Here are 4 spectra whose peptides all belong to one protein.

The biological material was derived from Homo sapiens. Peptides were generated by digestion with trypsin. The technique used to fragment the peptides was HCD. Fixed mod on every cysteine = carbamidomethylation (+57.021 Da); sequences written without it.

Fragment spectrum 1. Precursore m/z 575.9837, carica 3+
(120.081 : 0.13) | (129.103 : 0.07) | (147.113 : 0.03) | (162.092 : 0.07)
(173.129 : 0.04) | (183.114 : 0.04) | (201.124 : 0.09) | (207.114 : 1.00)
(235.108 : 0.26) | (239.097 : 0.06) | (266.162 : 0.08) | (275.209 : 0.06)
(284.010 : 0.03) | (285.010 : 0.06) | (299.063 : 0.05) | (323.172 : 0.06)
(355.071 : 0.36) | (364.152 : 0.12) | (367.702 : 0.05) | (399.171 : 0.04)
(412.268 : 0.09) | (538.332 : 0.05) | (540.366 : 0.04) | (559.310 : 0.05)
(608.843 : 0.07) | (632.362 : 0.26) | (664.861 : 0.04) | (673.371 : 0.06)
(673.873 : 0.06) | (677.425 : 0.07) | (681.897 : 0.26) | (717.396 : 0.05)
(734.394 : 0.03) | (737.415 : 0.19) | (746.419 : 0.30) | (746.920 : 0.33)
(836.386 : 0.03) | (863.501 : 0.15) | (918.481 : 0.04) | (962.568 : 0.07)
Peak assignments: 207.114 (a2), 746.920 (y12 2+ M+1), 746.419 (y12 2+), 235.108 (b2), 681.897 (y11 2+), 632.362 (y10 2+), 737.415 (y12-H2O 2+), 863.501 (y6), 120.081 (imm(F)), 364.152 (b3), 412.268 (y3), 266.162 (internal HK), 962.568 (y7), 677.425 (y5), 129.103 (y1-H2O), 275.209 (y2), 538.332 (y8 2+), 540.366 (y4), 147.113 (y1)
Potential peptides:
  SFEVGMLVWHKHKK, 0.99

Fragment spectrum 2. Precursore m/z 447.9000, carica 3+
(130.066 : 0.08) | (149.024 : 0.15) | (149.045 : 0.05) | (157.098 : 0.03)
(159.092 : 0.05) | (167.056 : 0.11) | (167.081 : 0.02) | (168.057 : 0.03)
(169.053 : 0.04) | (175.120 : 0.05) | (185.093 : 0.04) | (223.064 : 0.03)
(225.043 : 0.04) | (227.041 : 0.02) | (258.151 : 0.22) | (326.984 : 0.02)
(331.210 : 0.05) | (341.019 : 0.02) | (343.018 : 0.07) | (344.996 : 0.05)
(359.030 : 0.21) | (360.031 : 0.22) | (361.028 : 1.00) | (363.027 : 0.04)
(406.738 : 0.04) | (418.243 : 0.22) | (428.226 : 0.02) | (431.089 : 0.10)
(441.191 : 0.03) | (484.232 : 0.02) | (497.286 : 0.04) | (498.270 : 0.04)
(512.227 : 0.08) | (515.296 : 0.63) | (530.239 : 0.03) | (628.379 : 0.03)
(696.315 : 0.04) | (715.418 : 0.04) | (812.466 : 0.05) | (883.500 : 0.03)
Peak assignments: 515.296 (y5), 258.151 (y5 2+), 418.243 (y4), 512.227 (b6-H2O), 175.120 (y1), 812.466 (y8), 159.092 (imm(W)), 331.210 (y3), 497.286 (y5-H2O), 715.418 (y7), 696.315 (b8-H2O), 185.093 (internal PS), 498.270 (y5-NH3), 406.738 (y8 2+), 441.191 (b5-H2O), 530.239 (b6), 157.098 (internal GV), 883.500 (y9), 628.379 (y6), 167.081 (internal PS-H2O)
Potential peptides:
  GGSWAAPSLPSGVR, 0.90

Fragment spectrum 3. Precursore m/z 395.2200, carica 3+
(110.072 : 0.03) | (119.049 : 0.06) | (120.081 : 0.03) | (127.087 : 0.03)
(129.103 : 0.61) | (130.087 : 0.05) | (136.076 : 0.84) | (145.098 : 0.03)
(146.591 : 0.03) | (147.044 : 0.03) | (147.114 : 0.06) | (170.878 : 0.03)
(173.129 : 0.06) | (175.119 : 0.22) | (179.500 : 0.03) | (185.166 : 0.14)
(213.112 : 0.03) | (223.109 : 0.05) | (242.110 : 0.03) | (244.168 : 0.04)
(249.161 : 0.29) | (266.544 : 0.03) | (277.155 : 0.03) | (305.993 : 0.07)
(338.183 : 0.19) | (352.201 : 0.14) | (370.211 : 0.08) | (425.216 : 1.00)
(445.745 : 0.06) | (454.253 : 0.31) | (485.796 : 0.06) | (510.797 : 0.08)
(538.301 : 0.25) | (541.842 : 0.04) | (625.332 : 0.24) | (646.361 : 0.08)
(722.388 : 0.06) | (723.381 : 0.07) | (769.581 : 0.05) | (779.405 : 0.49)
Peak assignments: 425.216 (y3), 136.076 (imm(Y)), 779.405 (y7), 454.253 (y8 2+), 249.161 (a2), 538.301 (y4), 625.332 (y5), 175.119 (y1), 338.183 (y2), 370.211 (internal KGPS), 646.361 (b6), 510.797 (y9 2+), 722.388 (y6), 445.745 (y8-NH3 2+), 277.155 (b2), 213.112 (y3 2+)
Potential peptides:
  YIKGPSLSYR, 0.90

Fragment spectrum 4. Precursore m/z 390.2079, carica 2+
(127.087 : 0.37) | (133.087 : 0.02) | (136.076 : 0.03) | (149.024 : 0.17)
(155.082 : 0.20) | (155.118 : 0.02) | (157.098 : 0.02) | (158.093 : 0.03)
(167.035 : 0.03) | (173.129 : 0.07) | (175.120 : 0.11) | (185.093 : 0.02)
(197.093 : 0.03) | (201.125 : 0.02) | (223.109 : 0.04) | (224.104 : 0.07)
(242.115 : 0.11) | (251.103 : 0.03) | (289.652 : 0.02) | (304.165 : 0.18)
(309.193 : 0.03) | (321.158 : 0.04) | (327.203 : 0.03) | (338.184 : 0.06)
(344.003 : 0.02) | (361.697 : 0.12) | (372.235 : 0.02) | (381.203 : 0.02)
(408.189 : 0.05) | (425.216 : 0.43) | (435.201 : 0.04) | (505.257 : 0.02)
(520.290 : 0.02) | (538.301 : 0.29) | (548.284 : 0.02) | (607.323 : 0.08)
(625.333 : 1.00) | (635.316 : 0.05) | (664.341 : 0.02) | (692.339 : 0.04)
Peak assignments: 625.333 (y5), 425.216 (y3), 127.087 (a2), 538.301 (y4), 155.082 (b2), 304.165 (y5-H2O 2+), 361.697 (y6 2+), 175.120 (y1), 242.115 (b3), 607.323 (y5-H2O), 224.104 (b3-H2O), 173.129 (internal SL-CO), 338.184 (y2), 408.189 (y3-NH3), 321.158 (y2-NH3), 223.109 (internal SY-CO), 136.076 (imm(Y)), 158.093 (y1-NH3), 251.103 (internal SY), 185.093 (internal PS), 157.098 (internal PS-CO), 201.125 (internal SL), 520.290 (y4-H2O), 381.203 (p-H2O 2+)
Potential peptides:
  GPSLSYR, 0.99

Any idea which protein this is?
PWWP domain-containing DNA repair factor 3A (PWWP3A, Q2TAK8).

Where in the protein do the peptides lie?
GGSWAAPSLPSGVR (247-260), SFEVGMLVWHKHKK (408-421), YIKGPSLSYR (683-692), GPSLSYR (686-692).

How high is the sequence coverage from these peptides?
Sequence coverage: 38/710 residues, 5%.